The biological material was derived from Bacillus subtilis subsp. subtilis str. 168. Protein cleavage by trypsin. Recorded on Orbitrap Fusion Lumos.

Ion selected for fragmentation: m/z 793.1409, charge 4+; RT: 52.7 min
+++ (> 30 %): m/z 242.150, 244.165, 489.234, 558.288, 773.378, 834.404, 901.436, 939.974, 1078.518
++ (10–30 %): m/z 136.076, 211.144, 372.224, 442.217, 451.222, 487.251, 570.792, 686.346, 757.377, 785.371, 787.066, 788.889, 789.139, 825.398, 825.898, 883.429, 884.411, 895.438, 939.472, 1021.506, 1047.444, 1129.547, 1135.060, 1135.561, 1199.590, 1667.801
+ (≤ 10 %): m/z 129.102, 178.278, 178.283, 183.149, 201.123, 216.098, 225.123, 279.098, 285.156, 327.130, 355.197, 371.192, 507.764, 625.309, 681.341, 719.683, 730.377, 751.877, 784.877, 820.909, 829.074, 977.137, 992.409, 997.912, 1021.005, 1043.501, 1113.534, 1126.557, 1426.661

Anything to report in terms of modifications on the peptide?
Negative.

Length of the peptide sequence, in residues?
It has 27 residues.

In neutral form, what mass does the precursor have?
Subtract 1.00728 from the m/z and multiply the result by 4: 3168.534 Da.

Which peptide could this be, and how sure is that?
#1 LQEQSLQSEPHQYVPLYDIQSQADQPK, almost certain

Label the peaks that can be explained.
y1-18 at 129.102 | Y immonium at 136.076 | PL-28 internal at 183.149 | SL internal at 201.123 | PL internal at 211.144 | QS internal at 216.098 | b2-17 at 225.123 | b2 at 242.150 | y2 at 244.165 | YD internal at 279.098 | y3-17 at 355.197 | b3 at 371.192 | y3 at 372.224 | y8-18^2+ at 442.217 | y8^2+ at 451.222 | y4 at 487.251 | PLYD internal at 489.234 | y9^2+ at 507.764 | y5 at 558.288 | PHQYV internal at 625.309 | y6 at 686.346 | PLYDIQ internal at 730.377 | y13^2+ at 751.877 | y7 at 773.378 | b13^2+ at 784.877 | precursor-17^4+ at 788.889 | precursor-17^4+ 13C at 789.139 | b14-18^2+ at 825.398 | b14-17^2+ at 825.898 | b14^2+ at 834.404 | y8-18 at 883.429 | y8-17 at 884.411 | y8 at 901.436 | b16^2+ at 939.472 | b16^2+ 13C at 939.974 | b17^2+ at 1021.005 | b17^2+ 13C at 1021.506 | b9 at 1043.501 | b18^2+ at 1078.518 | b19-17^2+ at 1126.557 | y10 at 1129.547 | b19^2+ at 1135.060 | b19^2+ 13C at 1135.561 | b14 at 1667.801

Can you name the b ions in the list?
b2, b3, b9, b13, b14, b16, b17, b18 and b19.

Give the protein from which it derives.
Surfactin synthase subunit 3 (srfAC, Q08787), residues 321 to 347.

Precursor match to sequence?
Calculated m/z 793.1414 implies an error of -0.6 ppm.